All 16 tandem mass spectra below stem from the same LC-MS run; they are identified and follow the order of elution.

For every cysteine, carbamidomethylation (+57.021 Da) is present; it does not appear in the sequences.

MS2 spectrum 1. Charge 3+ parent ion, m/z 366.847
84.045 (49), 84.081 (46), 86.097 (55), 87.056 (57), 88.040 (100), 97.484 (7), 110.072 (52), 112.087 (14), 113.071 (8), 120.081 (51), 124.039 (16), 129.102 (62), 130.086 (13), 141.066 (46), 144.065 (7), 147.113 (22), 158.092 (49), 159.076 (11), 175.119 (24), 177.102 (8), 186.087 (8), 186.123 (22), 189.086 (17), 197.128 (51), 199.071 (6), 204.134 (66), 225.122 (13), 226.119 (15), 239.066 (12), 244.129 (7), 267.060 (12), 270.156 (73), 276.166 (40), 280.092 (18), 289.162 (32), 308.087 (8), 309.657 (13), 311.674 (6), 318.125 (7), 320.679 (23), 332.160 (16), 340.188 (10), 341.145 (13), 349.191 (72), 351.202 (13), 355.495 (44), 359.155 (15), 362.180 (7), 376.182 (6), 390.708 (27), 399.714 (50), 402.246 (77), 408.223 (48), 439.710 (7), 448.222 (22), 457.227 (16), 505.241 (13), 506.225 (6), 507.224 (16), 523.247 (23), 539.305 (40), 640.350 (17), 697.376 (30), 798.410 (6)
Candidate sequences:
  NADTGTHLNR, very strong, 99%
Ions assigned:
Imm-D: 88.04
y3: 402.25
y4++: 270.16
y6++: 349.19
a1: 87.06
Imm-L/I: 86.10
Imm-H: 110.07
y7++: 399.71
a2: 158.09
TG-H2O internal: 141.07
y4: 539.31
y2: 289.16
y6: 697.38
y7-H2O++: 390.71
y1: 175.12
y5++: 320.68
y8-H2O++: 448.22
y5: 640.35
y8++: 457.23
Imm-R-NH3: 112.09
TG internal: 159.08
y6-H2O++: 340.19
b2: 186.09
y5-H2O++: 311.67
Probably mixed in: DKDQSDGFGK, charge 3, m/z 366.17; its peaks: y1 147.11, y2 204.13, b2 244.13, y3 351.20, b3 359.16, y4 408.22, y5 523.25

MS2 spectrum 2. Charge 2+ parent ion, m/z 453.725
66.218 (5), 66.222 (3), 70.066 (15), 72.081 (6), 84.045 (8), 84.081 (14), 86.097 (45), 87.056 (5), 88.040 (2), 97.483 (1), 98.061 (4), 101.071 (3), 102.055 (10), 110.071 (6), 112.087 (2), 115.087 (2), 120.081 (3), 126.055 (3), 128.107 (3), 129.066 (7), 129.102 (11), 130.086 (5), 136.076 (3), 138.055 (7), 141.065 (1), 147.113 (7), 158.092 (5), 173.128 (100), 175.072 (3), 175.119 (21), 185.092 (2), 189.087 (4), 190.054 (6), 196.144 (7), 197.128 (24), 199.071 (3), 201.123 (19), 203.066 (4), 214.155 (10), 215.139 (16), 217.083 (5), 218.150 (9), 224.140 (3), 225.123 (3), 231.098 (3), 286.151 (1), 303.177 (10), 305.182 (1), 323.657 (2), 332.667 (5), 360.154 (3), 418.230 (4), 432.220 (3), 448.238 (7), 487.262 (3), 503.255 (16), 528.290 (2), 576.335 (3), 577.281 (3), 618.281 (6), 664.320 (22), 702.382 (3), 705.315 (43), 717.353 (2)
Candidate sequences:
  EISETEAK, very strong, 98%
Ions assigned:
Imm-L/I: 86.10
y6: 664.32
y2-NH3: 201.12
a2: 215.14
Imm-K-NH3: 84.08
y1-H2O: 129.10
a1: 102.06
y2: 218.15
Imm-E-H2O: 84.05
y1: 147.11
y4: 448.24
y1-NH3: 130.09
y6++: 332.67
y5: 577.28
b2-H2O: 225.12
y6-H2O++: 323.66

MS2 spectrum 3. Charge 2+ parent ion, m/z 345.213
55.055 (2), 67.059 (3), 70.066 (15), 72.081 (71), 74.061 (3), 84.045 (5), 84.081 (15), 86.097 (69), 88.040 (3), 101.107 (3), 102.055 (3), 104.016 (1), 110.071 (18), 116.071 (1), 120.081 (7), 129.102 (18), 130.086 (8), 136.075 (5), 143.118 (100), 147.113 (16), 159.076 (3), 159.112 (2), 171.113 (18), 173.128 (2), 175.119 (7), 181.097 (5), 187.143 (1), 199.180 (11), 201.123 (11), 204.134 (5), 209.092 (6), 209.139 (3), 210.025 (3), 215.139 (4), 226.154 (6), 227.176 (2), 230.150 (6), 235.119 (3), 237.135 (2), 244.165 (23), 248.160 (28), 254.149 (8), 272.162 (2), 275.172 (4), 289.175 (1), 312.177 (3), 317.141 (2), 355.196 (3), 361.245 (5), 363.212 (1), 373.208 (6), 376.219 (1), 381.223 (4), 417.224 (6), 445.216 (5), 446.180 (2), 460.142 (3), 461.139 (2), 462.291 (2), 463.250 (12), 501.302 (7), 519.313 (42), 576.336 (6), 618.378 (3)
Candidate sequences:
  AVGTITK, very strong, 99%
Ions assigned:
a2: 143.12
Imm-V: 72.08
Imm-L/I: 86.10
y5: 519.31
y2: 248.16
b2: 171.11
y1-H2O: 129.10
y1: 147.11
Imm-K-NH3: 84.08
y1-NH3: 130.09
GTI-H2O internal: 254.15
y5-H2O: 501.30
y2-H2O: 230.15
GTIT internal: 373.21
y3: 361.25
TI internal: 215.14
Imm-K: 101.11
Imm-T: 74.06
y6: 618.38
GT internal: 159.08
y4: 462.29
GTI internal: 272.16
TI-CO internal: 187.14

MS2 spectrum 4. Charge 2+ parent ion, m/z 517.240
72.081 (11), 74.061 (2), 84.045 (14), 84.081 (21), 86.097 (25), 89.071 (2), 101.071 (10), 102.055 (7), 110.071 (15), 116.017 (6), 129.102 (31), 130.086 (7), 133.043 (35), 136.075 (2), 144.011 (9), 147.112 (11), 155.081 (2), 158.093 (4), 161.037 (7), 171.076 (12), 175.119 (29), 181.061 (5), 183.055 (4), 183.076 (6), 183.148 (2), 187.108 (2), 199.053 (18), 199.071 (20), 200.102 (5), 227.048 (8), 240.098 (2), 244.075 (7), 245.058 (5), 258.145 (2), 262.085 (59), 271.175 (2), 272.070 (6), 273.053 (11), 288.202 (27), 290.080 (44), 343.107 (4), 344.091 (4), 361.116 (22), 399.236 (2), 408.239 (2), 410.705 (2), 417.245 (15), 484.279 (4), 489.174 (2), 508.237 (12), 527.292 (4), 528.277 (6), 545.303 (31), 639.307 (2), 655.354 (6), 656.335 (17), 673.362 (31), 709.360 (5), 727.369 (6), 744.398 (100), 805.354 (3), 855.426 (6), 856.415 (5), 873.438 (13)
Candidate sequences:
  CEAQQELR, very strong, 99%
Ions assigned:
y6: 744.40
a2: 262.09
b2: 290.08
a1: 133.04
y4: 545.30
y5: 673.36
y1: 175.12
y2: 288.20
Imm-L/I: 86.10
b3: 361.12
y5-NH3: 656.34
y3: 417.25
Imm-E-H2O: 84.05
y7: 873.44
prec-H2O++: 508.24
Imm-Q: 101.07
Imm-E: 102.06
y4-NH3: 528.28
y6-NH3: 727.37
y5-H2O: 655.35
b2-H2O: 272.07
y7-H2O: 855.43
AQ internal: 200.10
y7-NH3: 856.42
y1-NH3: 158.09
y4-H2O: 527.29
b3-H2O: 343.11
y2-NH3: 271.18
y3-H2O: 399.24
b4: 489.17

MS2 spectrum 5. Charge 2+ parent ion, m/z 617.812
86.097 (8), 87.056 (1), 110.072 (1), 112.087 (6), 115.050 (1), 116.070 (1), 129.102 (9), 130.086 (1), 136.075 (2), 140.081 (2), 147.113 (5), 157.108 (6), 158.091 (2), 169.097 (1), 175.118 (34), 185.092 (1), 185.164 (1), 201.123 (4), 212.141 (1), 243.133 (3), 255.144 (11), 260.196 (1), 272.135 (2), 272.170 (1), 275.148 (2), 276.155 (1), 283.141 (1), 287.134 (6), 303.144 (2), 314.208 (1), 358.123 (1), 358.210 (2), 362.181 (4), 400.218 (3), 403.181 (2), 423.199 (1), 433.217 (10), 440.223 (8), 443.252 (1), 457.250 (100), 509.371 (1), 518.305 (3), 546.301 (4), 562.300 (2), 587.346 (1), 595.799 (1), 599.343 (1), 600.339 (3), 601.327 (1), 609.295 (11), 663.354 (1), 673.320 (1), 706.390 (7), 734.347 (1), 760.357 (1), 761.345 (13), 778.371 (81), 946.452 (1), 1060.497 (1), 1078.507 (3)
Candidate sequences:
  RYIETDPANR, very strong, 99%
Ions assigned:
y4: 457.25
b6: 778.37
y1: 175.12
b6-NH3: 761.35
prec-NH3++: 609.30
Imm-L/I: 86.10
y4-NH3: 440.22
y1-H2O: 157.11
Imm-R-NH3: 112.09
IE internal: 243.13
y9: 1078.51
y2-NH3: 272.14
y1-NH3: 158.09
b2-NH3: 303.14
b4: 562.30
Imm-Y: 136.08
PA internal: 169.10
b9: 1060.50
PAN internal: 283.14
b6-H2O: 760.36
y6: 673.32
b5: 663.35
b8: 946.45
Imm-N: 87.06

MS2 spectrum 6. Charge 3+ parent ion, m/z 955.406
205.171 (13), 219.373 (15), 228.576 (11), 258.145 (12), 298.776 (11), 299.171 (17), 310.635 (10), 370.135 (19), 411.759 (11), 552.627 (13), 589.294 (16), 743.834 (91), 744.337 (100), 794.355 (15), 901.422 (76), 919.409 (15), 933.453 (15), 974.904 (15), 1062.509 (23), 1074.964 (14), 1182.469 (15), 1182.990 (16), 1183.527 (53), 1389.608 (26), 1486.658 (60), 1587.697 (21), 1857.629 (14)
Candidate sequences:
  GNSELSEAENMDTPPDDESKEGAGEQK, strong, 90%
Ions assigned:
y14++ isotope: 744.34
y14++: 743.83
y14: 1486.66
y13: 1389.61
y10: 1062.51
y15: 1587.70
b4-H2O: 370.14
y6: 589.29
y9: 933.45
y22++: 1182.47
y15++: 794.36
y2-NH3: 258.15

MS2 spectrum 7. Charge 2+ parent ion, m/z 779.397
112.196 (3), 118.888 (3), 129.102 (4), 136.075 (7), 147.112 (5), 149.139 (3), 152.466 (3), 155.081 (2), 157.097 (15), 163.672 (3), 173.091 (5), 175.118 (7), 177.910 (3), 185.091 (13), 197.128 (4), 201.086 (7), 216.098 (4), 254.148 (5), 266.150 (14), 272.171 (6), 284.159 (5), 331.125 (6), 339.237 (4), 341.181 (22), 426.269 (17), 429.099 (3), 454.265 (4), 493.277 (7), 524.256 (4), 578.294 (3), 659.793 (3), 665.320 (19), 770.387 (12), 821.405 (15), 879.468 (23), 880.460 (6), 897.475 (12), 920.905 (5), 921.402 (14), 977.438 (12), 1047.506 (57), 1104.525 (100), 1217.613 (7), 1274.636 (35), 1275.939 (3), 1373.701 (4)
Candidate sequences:
  SPVGLGPEGVSSASSAR, very strong, 99%
Ions assigned:
y12: 1104.53
y11: 1047.51
y14: 1274.64
b4: 341.18
y7: 665.32
a5: 426.27
y9: 821.41
a2: 157.10
b3-H2O: 266.15
b2: 185.09
prec-H2O++: 770.39
y1: 175.12
y13: 1217.61
b6-H2O: 493.28
b3: 284.16
PVG internal: 254.15
PV internal: 197.13
y15: 1373.70
b5: 454.27
y11++: 524.26
y6: 578.29
GP internal: 155.08

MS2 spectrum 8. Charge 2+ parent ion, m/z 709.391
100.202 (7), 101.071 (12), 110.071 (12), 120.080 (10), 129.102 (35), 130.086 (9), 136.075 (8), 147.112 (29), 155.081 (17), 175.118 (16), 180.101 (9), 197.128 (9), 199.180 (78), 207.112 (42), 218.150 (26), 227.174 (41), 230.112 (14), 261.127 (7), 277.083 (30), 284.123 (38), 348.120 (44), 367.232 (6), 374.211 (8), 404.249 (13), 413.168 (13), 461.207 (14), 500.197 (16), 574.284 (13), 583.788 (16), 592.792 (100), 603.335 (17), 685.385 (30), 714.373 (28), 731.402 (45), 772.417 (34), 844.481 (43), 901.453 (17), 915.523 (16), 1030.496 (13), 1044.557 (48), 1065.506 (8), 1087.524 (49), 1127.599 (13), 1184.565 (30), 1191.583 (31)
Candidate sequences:
  IIM[Oxidation]EAIQQASVAK, very strong, 99%
Ions assigned:
a2: 199.18
y10: 1044.56
y7: 731.40
M[Oxidation]EA internal: 348.12
y8: 844.48
b2: 227.17
y1-H2O: 129.10
y11: 1191.58
y1: 147.11
y7-NH3: 714.37
y2: 218.15
y6: 603.34
y9: 915.52
IM[Oxidation]EA internal: 461.21
b5: 574.28
y11-CH4SO: 1127.60
y4: 404.25
Imm-Q: 101.07
y1-NH3: 130.09
b3: 374.21

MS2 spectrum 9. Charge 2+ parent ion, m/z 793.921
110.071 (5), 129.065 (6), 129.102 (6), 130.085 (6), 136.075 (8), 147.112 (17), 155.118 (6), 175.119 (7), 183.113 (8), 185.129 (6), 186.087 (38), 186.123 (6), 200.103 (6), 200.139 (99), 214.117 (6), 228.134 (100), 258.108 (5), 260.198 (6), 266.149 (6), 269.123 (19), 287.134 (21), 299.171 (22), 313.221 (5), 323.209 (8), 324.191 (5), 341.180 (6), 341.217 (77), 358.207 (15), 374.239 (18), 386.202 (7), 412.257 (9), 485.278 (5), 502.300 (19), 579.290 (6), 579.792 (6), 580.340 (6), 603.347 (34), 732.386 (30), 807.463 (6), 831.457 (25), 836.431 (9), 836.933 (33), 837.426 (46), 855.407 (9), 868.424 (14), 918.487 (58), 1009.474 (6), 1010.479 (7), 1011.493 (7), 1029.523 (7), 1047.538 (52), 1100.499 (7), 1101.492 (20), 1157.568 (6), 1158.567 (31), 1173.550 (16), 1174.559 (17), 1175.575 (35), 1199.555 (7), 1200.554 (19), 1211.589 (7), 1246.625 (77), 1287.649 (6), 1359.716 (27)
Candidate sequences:
  NLLAQESVETQNLK, very strong, 99%
Ions assigned:
b2: 228.13
a2: 200.14
y11: 1246.63
b3: 341.22
y8: 918.49
y9: 1047.54
y10: 1175.58
y5: 603.35
y10-NH3: 1158.57
y6: 732.39
y12: 1359.72
y7: 831.46
y4: 502.30
y3: 374.24
y1: 147.11
b4: 412.26
b3-H2O: 323.21
y9-H2O: 1029.52
y10-NH3++: 579.79
y10-H2O++: 579.29
y10-H2O: 1157.57
y2: 260.20
LA internal: 185.13
AQ internal: 200.10
y1-NH3: 130.09
y1-H2O: 129.10
QE internal: 258.11
y4-NH3: 485.28
a3: 313.22
b3-NH3: 324.19
Probably mixed in: ATNVVMNYSEIESK, charge 2, m/z 792.88; its peaks: b3 287.13, b4 386.20, y7 855.41, y10 1199.56

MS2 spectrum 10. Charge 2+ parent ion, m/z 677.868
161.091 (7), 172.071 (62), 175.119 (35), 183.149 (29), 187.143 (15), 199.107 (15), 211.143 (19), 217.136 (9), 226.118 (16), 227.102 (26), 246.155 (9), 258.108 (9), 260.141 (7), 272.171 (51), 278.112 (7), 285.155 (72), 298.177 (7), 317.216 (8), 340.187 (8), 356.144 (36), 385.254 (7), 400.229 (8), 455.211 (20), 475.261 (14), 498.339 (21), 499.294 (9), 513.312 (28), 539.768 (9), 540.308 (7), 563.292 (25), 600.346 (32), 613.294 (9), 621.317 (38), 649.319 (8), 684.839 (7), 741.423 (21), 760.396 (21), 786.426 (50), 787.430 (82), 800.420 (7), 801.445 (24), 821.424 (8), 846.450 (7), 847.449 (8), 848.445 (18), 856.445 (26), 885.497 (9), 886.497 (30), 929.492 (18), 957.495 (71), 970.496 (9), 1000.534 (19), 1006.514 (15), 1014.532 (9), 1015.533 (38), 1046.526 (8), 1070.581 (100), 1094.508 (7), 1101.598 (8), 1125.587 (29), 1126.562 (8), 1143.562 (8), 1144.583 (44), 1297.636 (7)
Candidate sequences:
  NGIITDQDLLPR, very strong, 99%
Ions assigned:
y9: 1070.58
b3: 285.16
y8: 957.50
b2: 172.07
y2: 272.17
y1: 175.12
y7: 856.45
y4: 498.34
y6: 741.42
y3: 385.25

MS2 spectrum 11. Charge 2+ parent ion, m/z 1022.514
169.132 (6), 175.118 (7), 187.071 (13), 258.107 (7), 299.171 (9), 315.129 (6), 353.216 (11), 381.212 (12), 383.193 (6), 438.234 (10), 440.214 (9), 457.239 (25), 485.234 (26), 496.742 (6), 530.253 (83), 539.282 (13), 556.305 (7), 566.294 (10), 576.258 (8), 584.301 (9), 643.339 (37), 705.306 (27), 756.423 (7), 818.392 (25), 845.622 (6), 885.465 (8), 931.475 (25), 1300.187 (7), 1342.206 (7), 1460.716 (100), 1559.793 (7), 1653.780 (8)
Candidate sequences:
  GEQGLVPTDYVEILPNDGK, strong, 90%
Ions assigned:
y13: 1460.72
y5: 530.25
y6: 643.34
PTDYVE internal: 705.31
b5: 485.23
a5: 457.24
b2: 187.07
b6-H2O: 566.29
LPND internal: 440.21
QGL internal: 299.17
b6: 584.30
y8: 885.47
y14: 1559.79
y7: 756.42
EQ internal: 258.11
a6: 556.31
b3: 315.13

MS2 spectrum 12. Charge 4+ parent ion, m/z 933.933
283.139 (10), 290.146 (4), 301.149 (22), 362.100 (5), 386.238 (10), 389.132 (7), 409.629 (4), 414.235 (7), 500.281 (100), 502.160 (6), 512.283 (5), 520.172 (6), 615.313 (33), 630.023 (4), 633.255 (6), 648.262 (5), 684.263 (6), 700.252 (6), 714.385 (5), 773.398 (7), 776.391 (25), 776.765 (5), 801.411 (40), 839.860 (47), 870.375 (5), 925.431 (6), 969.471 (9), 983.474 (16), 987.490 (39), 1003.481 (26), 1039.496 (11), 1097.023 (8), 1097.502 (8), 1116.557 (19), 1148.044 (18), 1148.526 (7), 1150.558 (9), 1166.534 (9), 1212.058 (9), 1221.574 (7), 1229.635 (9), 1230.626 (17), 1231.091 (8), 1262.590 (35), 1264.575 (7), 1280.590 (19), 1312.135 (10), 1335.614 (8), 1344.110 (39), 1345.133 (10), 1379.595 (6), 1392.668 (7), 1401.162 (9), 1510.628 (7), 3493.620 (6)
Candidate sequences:
  VSNISADDMLYTETDLEESM[Oxidation]DKIETINFHEVK, strong, 90%
Ions assigned:
y13-H2O++: 801.41
y22++: 1344.11
y21++: 1262.59
b3: 301.15
y9: 1116.56
y17++: 1039.50
a4: 386.24
b3-H2O: 283.14
y10: 1229.64
y20++: 1212.06
y22-NH3++: 1335.61
y18++: 1097.02
y6: 773.40
b4: 414.24
DDM internal: 362.10
y4: 512.28

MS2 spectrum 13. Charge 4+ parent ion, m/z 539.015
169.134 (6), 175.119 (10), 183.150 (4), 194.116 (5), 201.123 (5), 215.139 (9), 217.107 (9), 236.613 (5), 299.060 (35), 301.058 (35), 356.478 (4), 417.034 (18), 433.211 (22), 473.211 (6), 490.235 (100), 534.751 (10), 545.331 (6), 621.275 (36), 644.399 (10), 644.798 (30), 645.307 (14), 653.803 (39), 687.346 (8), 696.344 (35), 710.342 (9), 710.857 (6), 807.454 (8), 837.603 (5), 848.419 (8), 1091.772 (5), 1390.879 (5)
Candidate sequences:
  ELMTHHVHTYGLIMGGSNR, strong, 90%
Ions assigned:
y5: 490.24
b11++: 653.80
y6: 621.28
b11-H2O++: 644.80
y4: 433.21
prec-NH3++++: 534.75
y1: 175.12
b12++: 710.34
y4++: 217.11
a2: 215.14
y5-NH3: 473.21
y5-H2O++: 236.61

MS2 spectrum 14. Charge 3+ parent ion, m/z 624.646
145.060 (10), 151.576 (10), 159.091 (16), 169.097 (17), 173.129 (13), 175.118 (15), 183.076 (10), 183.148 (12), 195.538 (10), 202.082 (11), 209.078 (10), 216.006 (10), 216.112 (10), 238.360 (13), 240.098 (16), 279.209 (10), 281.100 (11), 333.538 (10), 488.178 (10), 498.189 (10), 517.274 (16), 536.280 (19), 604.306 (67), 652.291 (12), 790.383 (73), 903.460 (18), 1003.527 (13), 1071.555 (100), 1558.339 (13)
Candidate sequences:
  [Acetyl]-ASGGSGGVSVPALWSEVNR, strong, 90%
Ions assigned:
y9: 1071.56
y6: 790.38
y5: 604.31
y9++: 536.28
y7: 903.46
PA internal: 169.10
b3-H2O: 240.10
y4: 517.27
Imm-W: 159.09
y1: 175.12
SGG internal: 202.08
b7-H2O: 498.19
b2-H2O: 183.08
SG internal: 145.06

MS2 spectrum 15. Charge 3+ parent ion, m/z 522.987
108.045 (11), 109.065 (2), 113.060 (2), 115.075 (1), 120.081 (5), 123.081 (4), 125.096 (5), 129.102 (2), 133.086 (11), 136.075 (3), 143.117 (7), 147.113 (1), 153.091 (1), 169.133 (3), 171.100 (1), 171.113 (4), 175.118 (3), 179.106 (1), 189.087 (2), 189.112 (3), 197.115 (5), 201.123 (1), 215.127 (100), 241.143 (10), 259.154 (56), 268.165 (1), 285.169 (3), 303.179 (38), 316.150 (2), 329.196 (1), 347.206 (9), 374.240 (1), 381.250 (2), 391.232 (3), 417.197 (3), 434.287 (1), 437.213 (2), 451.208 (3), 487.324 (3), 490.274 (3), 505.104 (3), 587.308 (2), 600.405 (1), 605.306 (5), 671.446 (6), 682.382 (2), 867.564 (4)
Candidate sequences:
  AVTSLDLPVAIINLK, strong, 90%
Ions assigned:
a2: 143.12
y6: 671.45
y8: 867.56
b2: 171.11
y4: 487.32
y1-H2O: 129.10
b7-H2O: 682.38
b6: 587.31
y3: 374.24
y1: 147.11
y5: 600.41
y8++: 434.29

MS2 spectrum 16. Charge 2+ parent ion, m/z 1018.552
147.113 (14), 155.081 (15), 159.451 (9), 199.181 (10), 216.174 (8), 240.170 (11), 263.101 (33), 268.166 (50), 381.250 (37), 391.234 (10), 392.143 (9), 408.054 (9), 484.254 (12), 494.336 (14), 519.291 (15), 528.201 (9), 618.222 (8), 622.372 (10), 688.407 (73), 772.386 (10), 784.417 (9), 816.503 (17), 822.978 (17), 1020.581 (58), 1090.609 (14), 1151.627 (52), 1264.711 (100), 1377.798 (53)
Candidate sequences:
  FDEPGLILMGFKPTVMLK, very strong, 99%
Ions assigned:
y11: 1264.71
y6: 688.41
y9: 1020.58
y12: 1377.80
y10: 1151.63
PGL internal: 268.17
PGLI internal: 381.25
b2: 263.10
y15++: 822.98
y7: 816.50
PG internal: 155.08
y1: 147.11
y3: 391.23
b7: 772.39
b5-H2O: 528.20
b3: 392.14

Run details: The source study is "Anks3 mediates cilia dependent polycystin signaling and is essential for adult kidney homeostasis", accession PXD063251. Taxon: Mus musculus. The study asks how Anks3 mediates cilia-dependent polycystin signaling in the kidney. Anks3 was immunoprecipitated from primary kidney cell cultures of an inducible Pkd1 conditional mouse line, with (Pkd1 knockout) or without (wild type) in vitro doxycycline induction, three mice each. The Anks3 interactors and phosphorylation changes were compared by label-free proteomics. Sample details: strain: Pkd1 flox/flox; Pax8rtTA; TetOCre; material: primary kidney cell culture; extract: anti-Anks3 immunoprecipitate, 75 kDa gel band. Enzymatic digestion was performed using trypsin. Note that the instrument was Q Exactive Plus.